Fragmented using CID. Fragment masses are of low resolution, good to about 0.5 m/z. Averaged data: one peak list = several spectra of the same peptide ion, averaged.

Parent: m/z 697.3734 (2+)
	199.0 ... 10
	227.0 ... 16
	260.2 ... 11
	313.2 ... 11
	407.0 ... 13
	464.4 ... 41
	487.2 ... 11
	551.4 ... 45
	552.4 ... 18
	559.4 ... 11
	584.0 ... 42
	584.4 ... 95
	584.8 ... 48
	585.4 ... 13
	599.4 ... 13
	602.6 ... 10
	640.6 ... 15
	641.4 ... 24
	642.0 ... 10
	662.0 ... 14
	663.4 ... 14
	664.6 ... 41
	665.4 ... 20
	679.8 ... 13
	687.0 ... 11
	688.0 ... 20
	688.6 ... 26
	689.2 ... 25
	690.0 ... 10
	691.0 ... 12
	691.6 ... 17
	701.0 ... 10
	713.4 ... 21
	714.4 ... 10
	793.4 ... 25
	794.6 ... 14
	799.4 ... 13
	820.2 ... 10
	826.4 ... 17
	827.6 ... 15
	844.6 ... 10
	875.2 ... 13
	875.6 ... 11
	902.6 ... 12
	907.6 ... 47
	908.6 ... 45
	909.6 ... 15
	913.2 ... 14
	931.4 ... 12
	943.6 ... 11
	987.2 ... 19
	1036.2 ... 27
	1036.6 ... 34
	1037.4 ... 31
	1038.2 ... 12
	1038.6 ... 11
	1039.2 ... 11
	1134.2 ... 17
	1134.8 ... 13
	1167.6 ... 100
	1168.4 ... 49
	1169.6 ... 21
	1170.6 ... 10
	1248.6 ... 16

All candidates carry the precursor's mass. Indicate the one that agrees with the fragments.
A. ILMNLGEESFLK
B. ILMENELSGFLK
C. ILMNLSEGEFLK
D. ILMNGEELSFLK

B. The b and y ions that match come to 11 for A, 15 for B, 10 for C and 9 for D.

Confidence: 99%
Identified fragments:
| m/z | ion |
|---|---|
| 1167.6 | y10 |
| 584.4 | y10^2+ or b5-NH3 |
| 1168.4 | y10 M+1 |
| 907.6 | y8 |
| 551.4 | y5 |
| 664.6 | y6 |
| 464.4 | y4 |
| 1036.6 | y9 |
| 688.6 | parent-H2O^2+ |
| 793.4 | y7 |
| 713.4 | b6-NH3 |
| 665.4 | y6 M+1 |
| 552.4 | y5 M+1 |
| 826.4 | b7-NH3 |
| 227.0 | b2 |
| 794.6 | y7 M+1 |
| 487.2 | b4 |
| 260.2 | y2 |
| 714.4 | b6-NH3 M+1 |